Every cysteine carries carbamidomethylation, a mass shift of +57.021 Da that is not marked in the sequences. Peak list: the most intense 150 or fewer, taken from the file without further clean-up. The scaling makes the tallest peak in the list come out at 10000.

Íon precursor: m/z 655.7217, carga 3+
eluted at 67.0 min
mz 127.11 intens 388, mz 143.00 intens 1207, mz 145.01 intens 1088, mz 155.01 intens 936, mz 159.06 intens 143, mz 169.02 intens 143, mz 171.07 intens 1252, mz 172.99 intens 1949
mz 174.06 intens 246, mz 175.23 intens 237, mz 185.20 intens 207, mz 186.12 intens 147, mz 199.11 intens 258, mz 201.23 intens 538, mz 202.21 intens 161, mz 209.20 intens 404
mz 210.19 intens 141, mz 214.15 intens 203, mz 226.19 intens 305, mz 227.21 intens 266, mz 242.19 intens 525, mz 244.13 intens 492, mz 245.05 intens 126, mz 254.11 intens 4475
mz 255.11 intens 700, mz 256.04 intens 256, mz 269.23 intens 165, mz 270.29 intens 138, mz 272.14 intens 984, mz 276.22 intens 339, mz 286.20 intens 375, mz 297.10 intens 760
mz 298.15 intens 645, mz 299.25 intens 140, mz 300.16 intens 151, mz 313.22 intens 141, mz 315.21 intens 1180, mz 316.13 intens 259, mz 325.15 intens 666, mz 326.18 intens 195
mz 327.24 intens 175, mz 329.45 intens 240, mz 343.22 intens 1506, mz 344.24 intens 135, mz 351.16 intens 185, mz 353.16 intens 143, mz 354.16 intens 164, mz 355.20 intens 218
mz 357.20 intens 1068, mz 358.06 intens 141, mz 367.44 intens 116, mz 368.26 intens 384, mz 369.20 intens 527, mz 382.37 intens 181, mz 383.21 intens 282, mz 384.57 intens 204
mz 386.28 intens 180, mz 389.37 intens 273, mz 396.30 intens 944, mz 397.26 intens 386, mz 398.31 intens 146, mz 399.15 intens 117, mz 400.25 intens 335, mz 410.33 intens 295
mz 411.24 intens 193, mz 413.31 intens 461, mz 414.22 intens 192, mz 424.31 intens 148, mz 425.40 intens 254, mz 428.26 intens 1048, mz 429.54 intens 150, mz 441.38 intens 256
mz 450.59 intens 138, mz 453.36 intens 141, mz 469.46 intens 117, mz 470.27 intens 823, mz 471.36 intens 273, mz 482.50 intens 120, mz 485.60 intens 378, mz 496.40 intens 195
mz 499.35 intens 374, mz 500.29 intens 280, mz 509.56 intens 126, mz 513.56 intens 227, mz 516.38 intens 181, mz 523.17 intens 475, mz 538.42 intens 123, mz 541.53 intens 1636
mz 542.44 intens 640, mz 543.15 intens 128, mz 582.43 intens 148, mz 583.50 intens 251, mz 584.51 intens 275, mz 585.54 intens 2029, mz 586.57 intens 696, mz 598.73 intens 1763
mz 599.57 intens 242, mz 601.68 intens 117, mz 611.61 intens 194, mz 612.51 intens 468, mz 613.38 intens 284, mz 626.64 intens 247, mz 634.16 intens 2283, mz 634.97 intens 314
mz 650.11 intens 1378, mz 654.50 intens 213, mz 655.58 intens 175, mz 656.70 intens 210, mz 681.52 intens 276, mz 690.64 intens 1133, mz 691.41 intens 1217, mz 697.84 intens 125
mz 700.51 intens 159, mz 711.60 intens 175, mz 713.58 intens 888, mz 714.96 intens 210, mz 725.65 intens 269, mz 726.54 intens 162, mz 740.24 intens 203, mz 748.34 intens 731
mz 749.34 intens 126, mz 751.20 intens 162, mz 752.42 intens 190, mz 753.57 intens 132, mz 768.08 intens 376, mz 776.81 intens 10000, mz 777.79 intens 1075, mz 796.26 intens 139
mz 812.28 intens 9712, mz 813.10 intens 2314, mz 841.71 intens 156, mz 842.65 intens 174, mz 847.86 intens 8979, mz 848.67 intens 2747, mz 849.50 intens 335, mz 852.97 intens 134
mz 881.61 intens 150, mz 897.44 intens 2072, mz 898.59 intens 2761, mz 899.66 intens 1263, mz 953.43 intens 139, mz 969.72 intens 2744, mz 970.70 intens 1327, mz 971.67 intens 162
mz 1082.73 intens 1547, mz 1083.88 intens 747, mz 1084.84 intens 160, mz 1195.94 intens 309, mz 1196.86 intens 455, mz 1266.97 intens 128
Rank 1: ATVAAGDLALIAGQKPVITR, probability 0.99
Formula: C87H153N25O26
Monoisotopic mass: 1964.1419 Da
Share of listed intensity explained: 63%
Bonds covered: 14 of 19
Protein match: Large ribosomal subunit protein uL5 (rplE, A0A1S1P4W9)
Position in protein: 59-78
Taxon: Methylorubrum extorquens
Order taken from the database: A1-T2, G6-D7, G13-Q14, P16-V17, T19-R20
Peak annotations: a_2 145.01 | b_2-18 155.01 | b_2 172.99 | a_3 244.13 | b_3-18 254.11 | b_3 272.14 | y_2 276.22 | a_4 315.21 | b_4 343.22 | y_6^2 357.20 | y_3 389.37 | b_5-18 396.30 | y_4-18 470.27 | y_5 585.54 | y_5 13C 586.57 | y_11^2 or y_18^3 598.73 | y_12^2 634.16 | prec-18^3 650.11 | y_13^2 690.64 | y_6 713.58 | y_15^2 776.81 | y_16^2 812.28 | y_17^2 847.86 | y_18^2 897.44 | y_8 898.59 | y_8 13C 899.66 | y_9 969.72 | y_9 13C 970.70 | y_10 1082.73 | y_10 13C 1083.88 | y_11 1195.94

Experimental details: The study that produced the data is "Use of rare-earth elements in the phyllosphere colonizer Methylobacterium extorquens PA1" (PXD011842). The sample was prepared from Methylorubrum extorquens PA1. Experimental condition: strain: PA1; material: bacterial cells. The digesting enzyme was trypsin. Spectra were recorded on Orbitrap Fusion using HCD fragmentation. Fragment m/z values are accurate only to about 0.5.